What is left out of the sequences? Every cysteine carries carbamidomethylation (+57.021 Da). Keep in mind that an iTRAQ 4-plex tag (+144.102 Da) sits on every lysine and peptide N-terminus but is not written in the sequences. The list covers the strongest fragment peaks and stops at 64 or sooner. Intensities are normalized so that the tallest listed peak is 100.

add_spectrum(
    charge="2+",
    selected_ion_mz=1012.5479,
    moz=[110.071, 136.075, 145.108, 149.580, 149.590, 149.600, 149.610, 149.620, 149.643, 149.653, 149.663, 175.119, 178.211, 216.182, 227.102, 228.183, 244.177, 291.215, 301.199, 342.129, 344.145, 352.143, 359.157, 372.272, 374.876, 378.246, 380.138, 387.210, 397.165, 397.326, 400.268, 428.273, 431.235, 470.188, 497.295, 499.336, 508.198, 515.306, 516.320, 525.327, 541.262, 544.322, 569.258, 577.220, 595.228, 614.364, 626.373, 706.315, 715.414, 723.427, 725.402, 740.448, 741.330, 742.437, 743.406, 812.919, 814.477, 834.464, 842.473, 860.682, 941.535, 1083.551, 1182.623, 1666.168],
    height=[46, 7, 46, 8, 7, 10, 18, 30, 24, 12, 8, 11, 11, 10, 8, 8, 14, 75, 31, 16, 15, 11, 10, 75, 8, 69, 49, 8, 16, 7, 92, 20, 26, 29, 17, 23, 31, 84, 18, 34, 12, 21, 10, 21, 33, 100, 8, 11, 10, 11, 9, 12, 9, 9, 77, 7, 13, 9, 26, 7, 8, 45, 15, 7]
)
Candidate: VGVVDEVVPEDQVHSK
Probability: 99%
PTMs: only the fixed ones; Precursor error: -0.8 ppm; Share of listed intensity explained: 65%; Source protein: Enoyl-CoA delta isomerase 1, mitochondrial (Eci1, P42125); Protein positions: 207-222; Measured neutral mass: 2023.081 Da
Matched peaks:
immonium H: 110.071
cleaved tag: 145.108
a1+: 216.182
int. PE: 227.102
b1+: 244.177
y1+: 291.215
b2+: 301.199
int. PED: 342.129
int. VDE: 344.145
a3+: 372.272
y2+: 378.246
b3+: 400.268
int. PEDQ: 470.188
y3-H2O+: 497.295
b4+: 499.336
y3+: 515.306
int. PEDQV: 569.258
b5+: 614.364
int. PEDQVH: 706.315
a6+: 715.414
b6-H2O+: 725.402
y5+: 742.437
b6+: 743.406
y13++: 812.919
a7+: 814.477
b7+: 842.473
b8+: 941.535
y8+: 1083.551
y9+: 1182.623

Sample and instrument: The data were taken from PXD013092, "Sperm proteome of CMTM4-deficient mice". Sample origin: Mus musculus. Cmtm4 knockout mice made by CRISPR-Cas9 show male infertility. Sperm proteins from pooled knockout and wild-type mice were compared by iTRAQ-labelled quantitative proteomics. Recorded for this sample: material: sperm; itraq mix: Cmtm4 knockout and wild type. Protease used: trypsin. The experiment used Q Exactive as its mass spectrometer.